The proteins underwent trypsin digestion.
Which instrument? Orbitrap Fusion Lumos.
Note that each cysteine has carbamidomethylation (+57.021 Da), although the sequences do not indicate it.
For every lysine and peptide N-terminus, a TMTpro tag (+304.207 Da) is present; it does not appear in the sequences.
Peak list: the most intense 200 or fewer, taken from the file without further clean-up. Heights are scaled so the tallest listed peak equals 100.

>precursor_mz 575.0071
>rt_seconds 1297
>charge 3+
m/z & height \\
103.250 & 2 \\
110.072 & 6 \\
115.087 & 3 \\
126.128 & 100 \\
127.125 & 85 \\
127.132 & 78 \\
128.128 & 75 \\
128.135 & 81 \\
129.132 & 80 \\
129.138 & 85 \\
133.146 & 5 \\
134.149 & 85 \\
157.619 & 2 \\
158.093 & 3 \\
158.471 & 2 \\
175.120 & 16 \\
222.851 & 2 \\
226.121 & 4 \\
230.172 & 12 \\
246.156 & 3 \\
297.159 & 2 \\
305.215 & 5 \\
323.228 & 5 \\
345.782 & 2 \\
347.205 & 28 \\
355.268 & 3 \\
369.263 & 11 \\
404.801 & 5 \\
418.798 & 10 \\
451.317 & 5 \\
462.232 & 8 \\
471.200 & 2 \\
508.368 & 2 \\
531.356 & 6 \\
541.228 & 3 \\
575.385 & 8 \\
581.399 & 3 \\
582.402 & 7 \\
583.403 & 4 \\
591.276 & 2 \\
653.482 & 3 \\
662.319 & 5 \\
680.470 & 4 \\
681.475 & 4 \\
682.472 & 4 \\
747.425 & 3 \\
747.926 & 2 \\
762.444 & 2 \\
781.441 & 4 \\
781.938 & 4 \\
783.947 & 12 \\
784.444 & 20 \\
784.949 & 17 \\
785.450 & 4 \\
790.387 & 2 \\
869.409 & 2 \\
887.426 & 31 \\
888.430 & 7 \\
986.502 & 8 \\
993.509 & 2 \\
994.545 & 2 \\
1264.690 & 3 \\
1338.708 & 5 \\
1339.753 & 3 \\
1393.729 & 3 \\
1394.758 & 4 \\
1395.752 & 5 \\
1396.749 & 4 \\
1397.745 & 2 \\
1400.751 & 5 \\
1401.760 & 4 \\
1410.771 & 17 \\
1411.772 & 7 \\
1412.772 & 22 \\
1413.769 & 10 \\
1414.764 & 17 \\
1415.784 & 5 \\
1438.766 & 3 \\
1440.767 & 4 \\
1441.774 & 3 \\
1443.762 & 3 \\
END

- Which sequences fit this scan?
  #1 KVPQAEDTAR - 0.99

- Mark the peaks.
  [(175.120, "y1"), (246.156, "y2"), (347.205, "y3"), (462.232, "y4"), (591.276, "y5"), (662.319, "y6"), (887.426, "y8"), (986.502, "y9"), (369.263, "b1(2+)"), (418.798, "b2(2+)"), (531.356, "b4(2+)"), (158.093, "y1-NH3"), (869.409, "y8-H2O"), (297.159, "int PQA"), (541.228, "int PQAED"), (305.215, "cleaved tag"), (126.128, "reporter"), (127.125, "reporter"), (127.132, "reporter"), (128.128, "reporter"), (128.135, "reporter"), (129.132, "reporter"), (129.138, "reporter"), (133.146, "reporter"), (134.149, "reporter"), (888.430, "y8+i")]